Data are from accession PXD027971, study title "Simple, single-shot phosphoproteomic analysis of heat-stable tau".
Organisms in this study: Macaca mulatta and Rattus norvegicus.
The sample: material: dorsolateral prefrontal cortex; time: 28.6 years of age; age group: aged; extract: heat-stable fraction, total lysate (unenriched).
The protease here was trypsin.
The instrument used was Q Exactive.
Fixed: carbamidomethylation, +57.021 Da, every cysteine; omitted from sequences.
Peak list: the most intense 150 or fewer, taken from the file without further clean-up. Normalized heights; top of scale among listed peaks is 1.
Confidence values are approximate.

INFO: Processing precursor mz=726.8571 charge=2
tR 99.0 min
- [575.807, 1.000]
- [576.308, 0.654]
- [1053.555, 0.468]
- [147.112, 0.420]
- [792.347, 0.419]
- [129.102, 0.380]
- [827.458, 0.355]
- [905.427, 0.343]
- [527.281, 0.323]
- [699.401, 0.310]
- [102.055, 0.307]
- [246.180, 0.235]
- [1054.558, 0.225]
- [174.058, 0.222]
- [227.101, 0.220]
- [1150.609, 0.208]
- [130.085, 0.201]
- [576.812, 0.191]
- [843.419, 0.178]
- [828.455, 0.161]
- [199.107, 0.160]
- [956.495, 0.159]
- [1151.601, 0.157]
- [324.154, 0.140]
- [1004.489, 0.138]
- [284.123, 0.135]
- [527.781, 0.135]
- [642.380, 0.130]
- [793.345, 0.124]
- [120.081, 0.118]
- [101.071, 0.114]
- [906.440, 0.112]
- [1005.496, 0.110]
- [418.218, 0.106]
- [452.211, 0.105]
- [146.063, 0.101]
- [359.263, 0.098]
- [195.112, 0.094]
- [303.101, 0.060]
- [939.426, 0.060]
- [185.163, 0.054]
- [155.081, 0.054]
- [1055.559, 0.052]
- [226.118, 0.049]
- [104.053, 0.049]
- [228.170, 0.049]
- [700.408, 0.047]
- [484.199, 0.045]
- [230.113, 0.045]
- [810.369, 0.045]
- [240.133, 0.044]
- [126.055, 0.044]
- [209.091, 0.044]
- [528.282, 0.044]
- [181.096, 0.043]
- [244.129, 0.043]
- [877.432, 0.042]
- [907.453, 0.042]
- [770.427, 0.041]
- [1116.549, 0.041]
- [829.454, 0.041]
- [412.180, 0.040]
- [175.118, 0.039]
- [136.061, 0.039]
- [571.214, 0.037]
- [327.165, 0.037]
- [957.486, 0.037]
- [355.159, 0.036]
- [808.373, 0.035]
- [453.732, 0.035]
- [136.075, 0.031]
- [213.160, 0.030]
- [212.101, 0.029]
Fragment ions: [(575.807, "y12²⁺"), (576.308, "y12²⁺ iso1"), (1053.555, "y11"), (147.112, "y1"), (129.102, "y1-H2O"), (827.458, "y9"), (527.281, "y11²⁺"), (699.401, "y7"), (102.055, "immonium E"), (246.180, "y2"), (1054.558, "y11 iso1"), (174.058, "b1"), (227.101, "internal-EP"), (1150.609, "y12"), (130.085, "y1-NH3"), (576.812, "y12²⁺ iso2"), (828.455, "y9 iso1"), (199.107, "internal-EP-CO"), (956.495, "y10"), (324.154, "internal-EPP"), (284.123, "internal-PEG"), (527.781, "y11²⁺ iso1"), (642.380, "y6"), (452.211, "internal-PPEGA"), (146.063, "a1"), (359.263, "y3"), (195.112, "internal-PP"), (303.101, "b2"), (185.163, "internal-IV-CO"), (155.081, "internal-GP"), (1055.559, "y11 iso2"), (226.118, "internal-AGP"), (104.053, "immonium M"), (228.170, "y2-H2O"), (700.408, "y7 iso1"), (209.091, "internal-EP-H2O"), (528.282, "y11²⁺ iso2"), (829.454, "y9 iso2"), (412.180, "internal-PEGAG"), (355.159, "internal-PEGA"), (213.160, "internal-IV"), (212.101, "internal-GPG")]
Sequence: [+42.0106]-MEPPEGAGPGEIVK
Posterior probability: 0.99
Molecular formula: C63H101N15O22S
Share of listed intensity explained: 74%
Cleavages seen: 10 of 13
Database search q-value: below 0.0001
Protein: Dysbindin domain-containing protein 1 (DBNDD1, F6X5B9)
Position in protein: 1-14
Organism: Macaca mulatta
Order not shown by the fragments: G6-A7, P9-E11